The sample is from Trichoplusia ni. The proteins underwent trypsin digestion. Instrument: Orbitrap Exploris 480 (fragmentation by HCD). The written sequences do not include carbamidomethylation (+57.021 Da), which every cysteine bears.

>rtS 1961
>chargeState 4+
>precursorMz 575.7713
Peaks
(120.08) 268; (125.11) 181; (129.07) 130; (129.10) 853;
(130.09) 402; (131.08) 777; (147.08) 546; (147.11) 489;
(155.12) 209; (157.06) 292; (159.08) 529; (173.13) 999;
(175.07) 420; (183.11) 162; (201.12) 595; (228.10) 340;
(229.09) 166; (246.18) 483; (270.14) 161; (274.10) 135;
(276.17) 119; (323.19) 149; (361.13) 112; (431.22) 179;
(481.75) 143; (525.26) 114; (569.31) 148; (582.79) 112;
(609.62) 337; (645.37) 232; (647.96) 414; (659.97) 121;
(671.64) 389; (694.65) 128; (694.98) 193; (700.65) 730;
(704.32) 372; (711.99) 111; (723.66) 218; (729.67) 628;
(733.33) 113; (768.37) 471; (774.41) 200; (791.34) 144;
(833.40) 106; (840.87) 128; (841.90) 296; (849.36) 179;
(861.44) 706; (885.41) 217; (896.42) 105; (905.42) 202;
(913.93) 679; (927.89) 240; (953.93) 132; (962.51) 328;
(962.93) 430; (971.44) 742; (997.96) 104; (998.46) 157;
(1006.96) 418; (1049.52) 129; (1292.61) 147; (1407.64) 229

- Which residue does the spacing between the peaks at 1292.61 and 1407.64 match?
  They sit 115.03 apart, and that matches aspartate (D) (residue mass 115.03).

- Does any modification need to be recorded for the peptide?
  None to report.

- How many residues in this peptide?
  The peptide has 21 residues.

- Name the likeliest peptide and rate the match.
  LSSADGSFKDENSTSENREVK (0.99)

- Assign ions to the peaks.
  imm(F)	120.08
y1-H2O+	129.10
y1-NH3+	130.09
SA-CO internal	131.08
SS-CO internal	147.08
y1+	147.11
SS-H2O internal	157.06
SA internal	159.08
a2+	173.13
SS internal	175.07
b2-H2O+	183.11
b2+	201.12
y2+	246.18
b3-H2O+	270.14
SAD internal	274.10
FK internal	276.17
y5++	323.19
SSAD internal	361.13
y7++	431.22
y8++	481.75
y9++	525.26
y16+++	609.62
y5+	645.37
y17+++	647.96
y18+++	671.64
y19+++	700.65
y12++	704.32
y20+++	729.67
y13++	768.37
y6+	774.41
y14-NH3++	833.40
y14++	841.90
y7+	861.44
y15++	885.41
y16-NH3++	905.42
y16++	913.93
y17-NH3++	962.93
y17++	971.44
y18-H2O++	997.96
y18-H2O++ isotope	998.46
y18++	1006.96
y9+	1049.52
y11+	1292.61
y12+	1407.64